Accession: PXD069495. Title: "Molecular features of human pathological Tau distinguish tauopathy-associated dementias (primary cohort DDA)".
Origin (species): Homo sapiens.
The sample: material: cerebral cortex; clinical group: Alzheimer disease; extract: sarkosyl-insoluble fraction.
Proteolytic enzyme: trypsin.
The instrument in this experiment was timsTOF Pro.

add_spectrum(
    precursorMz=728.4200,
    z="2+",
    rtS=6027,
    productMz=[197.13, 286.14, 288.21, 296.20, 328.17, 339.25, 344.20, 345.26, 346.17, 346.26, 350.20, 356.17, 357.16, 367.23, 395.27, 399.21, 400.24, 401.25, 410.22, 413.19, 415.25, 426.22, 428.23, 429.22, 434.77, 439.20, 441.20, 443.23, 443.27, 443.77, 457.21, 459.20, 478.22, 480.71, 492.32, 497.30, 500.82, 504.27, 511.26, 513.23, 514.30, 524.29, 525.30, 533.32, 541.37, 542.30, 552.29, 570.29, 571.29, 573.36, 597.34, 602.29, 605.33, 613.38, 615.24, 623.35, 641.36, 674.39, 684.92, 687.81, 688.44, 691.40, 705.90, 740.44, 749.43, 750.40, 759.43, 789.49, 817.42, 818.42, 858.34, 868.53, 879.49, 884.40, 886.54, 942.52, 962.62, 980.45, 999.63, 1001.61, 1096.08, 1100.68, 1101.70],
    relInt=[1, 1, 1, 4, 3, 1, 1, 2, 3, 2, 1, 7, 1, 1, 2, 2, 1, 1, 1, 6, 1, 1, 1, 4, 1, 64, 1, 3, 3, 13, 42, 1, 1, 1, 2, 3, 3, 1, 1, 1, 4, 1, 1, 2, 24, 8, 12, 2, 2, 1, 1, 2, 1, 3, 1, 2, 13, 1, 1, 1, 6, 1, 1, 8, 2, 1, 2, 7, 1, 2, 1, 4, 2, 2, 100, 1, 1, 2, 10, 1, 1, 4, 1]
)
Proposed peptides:
1. [Glu->pyro-Glu]-EMLTLPTFPVVVK [75%]
Precursor neutral mass: 1454.825 Da
Peak identities: 296.20 (internal PVV), 328.17 (a3+), 344.20 (internal FPV), 346.17 (internal PTF), 356.17 (b3+), 395.27 (internal PVVV), 429.22 (a4+), 434.77 (y8-H2O++), 439.20 (b4-H2O+), 443.27 (internal FPVV), 443.77 (y8++), 457.21 (b4+), 541.37 (y5+), 542.30 (a5+), 552.29 (b5-H2O+), 570.29 (b5+), 641.36 (internal PTFPVV), 688.44 (y6+), 789.49 (y7+), 868.53 (y8-H2O+), 886.54 (y8+), 999.63 (y9+), 1100.68 (y10+)